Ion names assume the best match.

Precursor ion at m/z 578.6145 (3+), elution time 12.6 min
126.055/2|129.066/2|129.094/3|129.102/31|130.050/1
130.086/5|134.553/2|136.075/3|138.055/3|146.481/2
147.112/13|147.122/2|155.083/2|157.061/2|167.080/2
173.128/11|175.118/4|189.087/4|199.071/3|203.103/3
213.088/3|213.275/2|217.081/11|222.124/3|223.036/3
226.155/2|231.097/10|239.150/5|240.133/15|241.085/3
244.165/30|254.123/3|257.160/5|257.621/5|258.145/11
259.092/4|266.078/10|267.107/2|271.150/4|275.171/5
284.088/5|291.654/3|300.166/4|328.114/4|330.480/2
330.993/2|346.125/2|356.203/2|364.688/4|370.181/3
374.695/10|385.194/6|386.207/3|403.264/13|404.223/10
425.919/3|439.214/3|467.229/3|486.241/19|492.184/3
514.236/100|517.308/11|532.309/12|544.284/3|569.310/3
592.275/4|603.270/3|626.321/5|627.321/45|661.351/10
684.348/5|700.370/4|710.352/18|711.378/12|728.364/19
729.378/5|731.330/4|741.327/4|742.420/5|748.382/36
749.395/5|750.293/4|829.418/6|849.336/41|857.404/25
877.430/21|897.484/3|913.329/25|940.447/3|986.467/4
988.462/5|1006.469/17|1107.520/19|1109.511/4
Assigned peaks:
147.112,y1 +K
275.171,y2 +Q
403.264,y3 +K
532.309,y4 +E
661.351,y5 +E
748.382,y6 +S
374.695,y6 2+
877.430,y7 +E
439.214,y7 2+
1006.469,y8 +E
1107.520,y9 +T
271.150,b2 +NR
385.194,b3 +N
514.236,b4 +E
257.621,b4 2+
627.321,b5 +I
728.364,b6 +T
364.688,b6 2+
857.404,b7 +E
129.102,y1-H2O
130.086,y1-NH3
257.160,y2-H2O
258.145,y2-NH3
988.462,y8-H2O
254.123,b2-NH3
710.352,b6-H2O
486.241,a4
700.370,a6
829.418,a7
189.087,int ES-CO
199.071,int ES-H2O
203.103,int TE-CO
213.088,int TE-H2O
217.081,int ES
231.097,int TE
259.092,int EE
328.114,int EES-H2O
346.125,int EES
Hits:
1. NRNEITEESEEKQK | 99%
Modified residues: none
Mass error: -0.6 ppm
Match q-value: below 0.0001

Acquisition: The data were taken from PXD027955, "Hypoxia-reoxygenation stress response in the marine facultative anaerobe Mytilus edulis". The biological material was derived from Mytilus edulis. Sample details: material: digestive gland mitochondria; extract: phosphoprotein enrichment; treatment: normoxic control. Proteins were subjected to digestion with trypsin. The measurements were made on Q Exactive.